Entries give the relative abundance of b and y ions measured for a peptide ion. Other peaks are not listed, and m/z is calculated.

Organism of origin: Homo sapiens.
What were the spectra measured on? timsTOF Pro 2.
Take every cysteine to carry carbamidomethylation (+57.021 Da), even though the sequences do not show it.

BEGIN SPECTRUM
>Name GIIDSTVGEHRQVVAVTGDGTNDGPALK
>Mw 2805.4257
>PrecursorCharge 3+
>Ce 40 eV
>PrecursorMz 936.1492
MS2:
399.224;64%(b4) 485.308;33%(y5) 505.251;47%(b10 2+) 600.335;36%(y6) 647.331;79%(b12 2+)
658.328;51%(y14 2+) 743.393;42%(b8) 746.399;43%(b14 2+) 781.918;33%(b15 2+) 815.426;11%(y8)
831.452;75%(b16 2+) 872.436;100%(b9) 872.447;68%(y9) 881.976;74%(b17 2+) 968.000;43%(b19 2+)
968.006;31%(y19 2+) 1032.527;93%(y20 2+) 1044.496;46%(y11) 1061.038;55%(y21 2+) 1145.543;58%(y12)
1161.096;55%(y23 2+) 1190.080;48%(b24 2+) 1244.612;47%(y13) 1262.125;35%(y25 2+) 1315.649;35%(y14)
1414.717;71%(y15)
END SPECTRUM

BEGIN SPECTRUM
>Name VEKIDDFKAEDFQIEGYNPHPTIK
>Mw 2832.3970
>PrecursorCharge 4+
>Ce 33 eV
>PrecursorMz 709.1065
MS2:
458.297;100%(y4) 588.301;58%(b10 2+) 692.409;41%(y6) 700.351;60%(b6) 719.348;15%(b12 2+)
783.378;96%(b13 2+) 839.920;41%(b14 2+) 932.952;66%(b16 2+) 969.515;31%(y8) 1026.537;14%(y9)
1071.505;40%(b18 2+) 1155.579;23%(y10) 1268.663;31%(y11)
END SPECTRUM

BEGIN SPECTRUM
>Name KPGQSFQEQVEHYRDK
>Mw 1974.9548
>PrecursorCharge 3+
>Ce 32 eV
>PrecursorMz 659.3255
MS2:
359.685;73%(y5 2+) 387.201;41%(b7 2+) 424.206;62%(y6 2+) 451.722;25%(b8 2+) 473.741;71%(y7 2+)
498.267;33%(b5) 537.770;41%(y8 2+) 565.285;55%(b10 2+) 581.304;29%(y4) 602.291;80%(y9 2+)
645.336;68%(b6) 698.336;44%(b12 2+) 718.363;97%(y5) 773.394;32%(b7) 779.868;35%(b13 2+)
783.371;36%(y12 2+) 847.400;57%(y13 2+) 847.406;100%(y6) 875.911;31%(y14 2+) 902.437;30%(b8)
924.437;93%(y15 2+) 946.474;25%(y7) 1030.495;39%(b9) 1074.533;18%(y8) 1129.564;11%(b10)
1203.575;28%(y9) 1258.606;30%(b11) 1331.634;14%(y10) 1478.702;16%(y11)
END SPECTRUM

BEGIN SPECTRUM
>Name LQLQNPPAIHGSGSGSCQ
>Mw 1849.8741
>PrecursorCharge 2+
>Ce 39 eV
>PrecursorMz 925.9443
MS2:
355.234;36%(b3) 483.293;56%(b4) 538.193;40%(y5) 597.336;100%(b5) 694.388;48%(b6)
739.268;40%(y8) 876.326;21%(y9) 975.562;12%(b9) 989.411;16%(y10) 1254.553;26%(y13)
1368.596;17%(y14) 1609.739;19%(y16)
END SPECTRUM